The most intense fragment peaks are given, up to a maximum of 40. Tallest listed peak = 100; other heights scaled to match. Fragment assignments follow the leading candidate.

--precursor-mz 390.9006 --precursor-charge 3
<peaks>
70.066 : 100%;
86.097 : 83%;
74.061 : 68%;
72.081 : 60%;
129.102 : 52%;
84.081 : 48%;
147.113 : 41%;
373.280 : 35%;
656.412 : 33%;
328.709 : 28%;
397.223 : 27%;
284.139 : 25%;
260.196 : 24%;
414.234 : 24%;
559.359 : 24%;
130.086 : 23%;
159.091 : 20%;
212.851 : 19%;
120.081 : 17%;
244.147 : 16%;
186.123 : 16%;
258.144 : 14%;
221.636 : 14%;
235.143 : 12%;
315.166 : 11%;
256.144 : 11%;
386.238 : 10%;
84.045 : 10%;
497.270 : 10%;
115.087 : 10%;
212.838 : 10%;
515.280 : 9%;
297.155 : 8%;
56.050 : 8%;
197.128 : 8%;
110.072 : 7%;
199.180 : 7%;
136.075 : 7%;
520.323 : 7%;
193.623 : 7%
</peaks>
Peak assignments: 147.113 -> y_1, 74.061 -> y_1^2, 260.196 -> y_2, 373.280 -> y_3, 559.359 -> y_4, 656.412 -> y_5, 328.709 -> y_5^2, 186.123 -> b_2, 315.166 -> b_3, 414.234 -> b_4, 515.280 -> b_5, 258.144 -> b_5^2, 129.102 -> y_1-H2O, 130.086 -> y_1-NH3, 297.155 -> b_3-H2O, 497.270 -> b_5-H2O, 386.238 -> a_4, 256.144 -> PW-CO internal, 284.139 -> PW internal, 397.223 -> PWL internal, 70.066 -> immonium P, 72.081 -> immonium V, 84.045 -> immonium E-H2O, 84.081 -> immonium K-NH3, 86.097 -> immonium L/I, 159.091 -> immonium W
Peptide matches:
1. GKEVTPWLLK	confident, 99%
Molecular formula: C56H91N13O14 | Calculated mass: 1169.6808 Da | Mass error: -0.7 ppm | Intensity explained: 84% | Bond coverage: 8 of 9 | Organism: Cryptococcus neoformans | Precursor neutral mass: 1169.680 Da | Order not shown by the fragments: G1-K2

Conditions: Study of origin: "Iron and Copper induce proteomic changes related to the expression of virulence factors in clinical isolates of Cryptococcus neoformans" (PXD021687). The sample comes from Cryptococcus neoformans VNI. Experimental condition: strain: clinical isolate 2807 (VNI); material: cytoplasmic protein extract of yeast cells; medium: minimal medium. Enzyme used for proteolysis: trypsin. The instrument was Q Exactive HF.